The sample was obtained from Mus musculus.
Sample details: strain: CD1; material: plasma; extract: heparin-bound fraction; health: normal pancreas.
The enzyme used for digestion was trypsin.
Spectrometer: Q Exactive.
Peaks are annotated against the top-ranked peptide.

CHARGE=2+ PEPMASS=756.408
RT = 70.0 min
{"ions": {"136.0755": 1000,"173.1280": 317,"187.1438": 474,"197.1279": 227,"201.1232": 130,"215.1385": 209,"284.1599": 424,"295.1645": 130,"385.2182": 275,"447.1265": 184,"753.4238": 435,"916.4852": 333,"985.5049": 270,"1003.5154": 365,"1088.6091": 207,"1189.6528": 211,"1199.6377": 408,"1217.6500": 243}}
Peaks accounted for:
  295.1645 y2
  385.2182 b3
  753.4238 b7
  916.4852 b8
  1003.5154 b9
  1217.6500 b11
  985.5049 b9-H2O
  1199.6377 b11-H2O
  201.1232 a2
  1189.6528 a11
  187.1438 int(TL-CO)
  197.1279 int(TL-H2O)
  215.1385 int(TL)
  136.0755 Imm-Y
Interpretation: DLRPGTLYSLTLY, 0.90
Elemental formula: C70H110N16O21; Monoisotopic mass: 1510.8031 Da; Intensity explained: 81%; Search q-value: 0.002